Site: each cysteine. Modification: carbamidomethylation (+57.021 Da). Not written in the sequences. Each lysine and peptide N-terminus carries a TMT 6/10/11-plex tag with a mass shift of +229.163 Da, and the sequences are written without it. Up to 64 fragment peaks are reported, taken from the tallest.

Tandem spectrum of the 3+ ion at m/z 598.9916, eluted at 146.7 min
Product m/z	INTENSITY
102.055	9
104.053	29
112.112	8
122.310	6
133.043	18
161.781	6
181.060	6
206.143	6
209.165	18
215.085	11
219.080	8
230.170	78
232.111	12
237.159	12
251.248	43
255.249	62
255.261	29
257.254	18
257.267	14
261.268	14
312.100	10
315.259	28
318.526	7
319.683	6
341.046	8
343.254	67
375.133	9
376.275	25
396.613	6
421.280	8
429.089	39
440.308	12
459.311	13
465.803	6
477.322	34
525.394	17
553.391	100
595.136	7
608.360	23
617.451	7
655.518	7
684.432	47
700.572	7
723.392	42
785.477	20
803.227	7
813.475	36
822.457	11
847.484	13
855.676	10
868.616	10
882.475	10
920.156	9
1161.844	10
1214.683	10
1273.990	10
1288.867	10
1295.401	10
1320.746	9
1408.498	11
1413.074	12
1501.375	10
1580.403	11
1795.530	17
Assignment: LPLMECVDMTK (almost certain, 99%)
PTMs: only the fixed ones
Elemental formula: C72[13C]8H137N15[15N]2O22S3
Monoisotopic mass: 1793.9495 Da
Precursor mass error: +1.9 ppm
Matched intensity: 52%
Bonds covered: 10 of 10
Protein match: ATP-dependent 6-phosphofructokinase (A0A3Q2GNP6)
Residues: 346-356
Taxon: Cyprinodon variegatus
Order taken from the database: none
Explained peaks:
376.275	y1
477.322	y2
608.360	y3
723.392	y4
822.457	y5
343.254	b1
440.308	b2
553.391	b3
684.432	b4
813.475	b5
459.311	y2-H2O
315.259	a1
525.394	a3
785.477	a5
375.133	internal-CVD
102.055	imm E
104.053	imm M
133.043	imm C(cam)
230.170	tag ion

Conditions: Source species: Cyprinodon variegatus. Recorded for this sample: run type: fraction series; material: liver; sex: male; TMT mix: 5 ethinyl estradiol 100 ng/L pools and 5 solvent control (DMSO) pools; time: 7 days exposure. Cleavage enzyme: trypsin. Run on LTQ Orbitrap Elite.